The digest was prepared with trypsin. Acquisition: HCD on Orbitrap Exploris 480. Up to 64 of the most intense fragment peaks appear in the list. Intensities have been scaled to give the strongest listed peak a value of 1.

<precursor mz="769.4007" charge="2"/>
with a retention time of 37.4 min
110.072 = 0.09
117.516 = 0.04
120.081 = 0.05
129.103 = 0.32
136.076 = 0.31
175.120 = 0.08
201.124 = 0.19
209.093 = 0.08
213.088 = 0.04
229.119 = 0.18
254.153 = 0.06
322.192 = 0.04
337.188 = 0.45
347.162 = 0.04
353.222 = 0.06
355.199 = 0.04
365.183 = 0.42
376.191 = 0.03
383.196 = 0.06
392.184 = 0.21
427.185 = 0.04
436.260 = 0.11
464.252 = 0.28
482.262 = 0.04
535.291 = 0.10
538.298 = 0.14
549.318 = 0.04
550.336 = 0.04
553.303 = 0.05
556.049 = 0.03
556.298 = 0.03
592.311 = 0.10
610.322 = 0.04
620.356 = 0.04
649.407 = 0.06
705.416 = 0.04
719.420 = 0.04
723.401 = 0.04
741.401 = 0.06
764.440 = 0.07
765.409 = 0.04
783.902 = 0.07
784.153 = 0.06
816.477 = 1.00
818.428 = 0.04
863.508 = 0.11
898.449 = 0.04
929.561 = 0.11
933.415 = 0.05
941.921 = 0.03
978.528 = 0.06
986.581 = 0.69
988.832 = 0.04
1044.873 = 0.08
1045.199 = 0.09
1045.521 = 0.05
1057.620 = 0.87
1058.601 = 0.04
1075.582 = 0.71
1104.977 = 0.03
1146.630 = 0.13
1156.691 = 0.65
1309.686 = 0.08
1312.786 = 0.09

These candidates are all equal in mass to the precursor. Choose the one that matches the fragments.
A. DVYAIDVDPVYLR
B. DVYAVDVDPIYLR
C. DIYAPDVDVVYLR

C, DIYAPDVDVVYLR. The b and y ions that match come to 2 for A, 1 for B and 12 for C.

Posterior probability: 0.99
Fragment matches:
mz,ion
136.08,imm Y
175.12,y1
201.12,a2
229.12,b2
383.20,internal APDV
392.18,b3
427.19,internal PDVD
538.30,y9(2+)
550.34,y4
649.41,y5
764.44,y6
863.51,y7
978.53,y8
1075.58,y9
1146.63,y10
1309.69,y11